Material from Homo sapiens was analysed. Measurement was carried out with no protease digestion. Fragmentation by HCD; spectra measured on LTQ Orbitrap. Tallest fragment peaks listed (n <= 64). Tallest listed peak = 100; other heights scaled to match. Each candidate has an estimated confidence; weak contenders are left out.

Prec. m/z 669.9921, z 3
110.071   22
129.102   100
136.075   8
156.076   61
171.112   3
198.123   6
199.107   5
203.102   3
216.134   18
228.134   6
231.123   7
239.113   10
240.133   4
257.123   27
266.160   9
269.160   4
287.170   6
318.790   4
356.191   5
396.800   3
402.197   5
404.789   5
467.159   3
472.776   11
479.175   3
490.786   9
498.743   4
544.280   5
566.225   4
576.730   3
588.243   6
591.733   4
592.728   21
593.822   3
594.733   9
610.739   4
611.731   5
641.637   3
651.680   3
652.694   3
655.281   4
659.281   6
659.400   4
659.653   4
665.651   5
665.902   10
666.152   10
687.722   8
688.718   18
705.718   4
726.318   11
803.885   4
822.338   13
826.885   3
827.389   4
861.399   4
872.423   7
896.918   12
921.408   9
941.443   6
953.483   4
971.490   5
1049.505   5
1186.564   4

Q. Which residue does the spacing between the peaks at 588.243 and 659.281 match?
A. The separation is 71.038, consistent with alanine (A) at residue mass 71.037.

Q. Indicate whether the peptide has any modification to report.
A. Nope.

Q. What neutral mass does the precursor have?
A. 2006.954 Da, i.e. (m/z − 1.00728) × 3.

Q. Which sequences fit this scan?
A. SKADYEKHKVYACEVTH
How sure: 0.99

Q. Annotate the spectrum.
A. 156.076 -> y1 +H; 257.123 -> y2 +T; 356.191 -> y3 +V; 588.243 -> y5 +CE; 659.281 -> y6 +A; 822.338 -> y7 +Y; 921.408 -> y8 +V; 1049.505 -> y9 +K; 1186.564 -> y10 +H; 803.885 -> y13²⁺ +YEK; 861.399 -> y14²⁺ +D; 896.918 -> y15²⁺ +A; 216.134 -> b2 +SK; 287.170 -> b3 +A; 402.197 -> b4 +D; 544.280 -> b9²⁺; 826.885 -> b14²⁺; 239.113 -> y2-H2O; 198.123 -> b2-H2O; 199.107 -> b2-NH3; 269.160 -> b3-H2O; 941.443 -> b8-H2O; 266.160 -> int(KH); 467.159 -> int(YACE); 479.175 -> int(ADYE); 110.071 -> H immonium; 136.075 -> Y immonium; 827.389 -> b14²⁺ 13C

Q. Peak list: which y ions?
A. y1, y2, y3, y5, y6, y7, y8, y9, y10, y13, y14 and y15.